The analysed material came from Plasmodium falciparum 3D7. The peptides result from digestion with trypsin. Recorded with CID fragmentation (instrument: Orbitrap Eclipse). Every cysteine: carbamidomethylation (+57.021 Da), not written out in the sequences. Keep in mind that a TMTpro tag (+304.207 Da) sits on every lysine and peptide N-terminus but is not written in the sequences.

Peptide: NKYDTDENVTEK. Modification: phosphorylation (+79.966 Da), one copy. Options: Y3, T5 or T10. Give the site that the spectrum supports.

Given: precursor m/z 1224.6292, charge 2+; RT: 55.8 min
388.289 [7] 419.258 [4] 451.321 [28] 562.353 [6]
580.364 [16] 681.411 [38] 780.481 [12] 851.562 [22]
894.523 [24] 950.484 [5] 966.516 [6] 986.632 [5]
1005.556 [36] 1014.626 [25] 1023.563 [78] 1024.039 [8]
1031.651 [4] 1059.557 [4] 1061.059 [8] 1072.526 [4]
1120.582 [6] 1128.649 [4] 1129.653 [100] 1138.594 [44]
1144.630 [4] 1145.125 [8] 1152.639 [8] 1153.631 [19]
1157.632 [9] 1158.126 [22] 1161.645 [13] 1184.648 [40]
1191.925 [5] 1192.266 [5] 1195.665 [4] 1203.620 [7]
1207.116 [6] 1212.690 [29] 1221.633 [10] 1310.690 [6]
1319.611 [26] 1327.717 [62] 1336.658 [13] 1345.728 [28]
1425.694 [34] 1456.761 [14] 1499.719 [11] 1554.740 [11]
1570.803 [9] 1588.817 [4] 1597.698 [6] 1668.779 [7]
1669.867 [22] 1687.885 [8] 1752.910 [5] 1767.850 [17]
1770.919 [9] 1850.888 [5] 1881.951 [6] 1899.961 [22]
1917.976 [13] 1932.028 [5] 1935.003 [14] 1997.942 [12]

So it is T5: NKYDT[Phospho]DENVTEK. The fragment evidence, b3 at 1014.626, b4 at 1129.653 and y8 at 1319.611, agrees with T5 but not with Y3. Looking at y3 at 681.411, y6 at 1023.563 and y7 at 1138.594, the match is with T5, not with T10.

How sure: high
Assignments: b1 = 419.258, y1 = 451.321, y2-H2O = 562.353, y2 = 580.364, y3 = 681.411, y4 = 780.481, b2 = 851.562, y5 = 894.523, b11-H3PO4 2+ = 950.484, y11-H3PO4 2+ = 966.516, a3 = 986.632, y6-H2O = 1005.556, b3 = 1014.626, y6 = 1023.563, y7-H2O = 1120.582, b4 = 1129.653, y7 = 1138.594, b5-H3PO4 = 1212.690, y8-H3PO4 = 1221.633, y8 = 1319.611, b6-H3PO4 = 1327.717, y9-H3PO4 = 1336.658, b6 = 1425.694, b7-H3PO4 = 1456.761, y10-H3PO4 = 1499.719, b7 = 1554.740, b8-H3PO4 = 1570.803, y10 = 1597.698, b8 = 1668.779, b9-H3PO4 = 1669.867, b9 = 1767.850, b10-H3PO4 = 1770.919, b10-H2O = 1850.888, b11-H3PO4 = 1899.961, y11-H3PO4 = 1932.028, b11 = 1997.942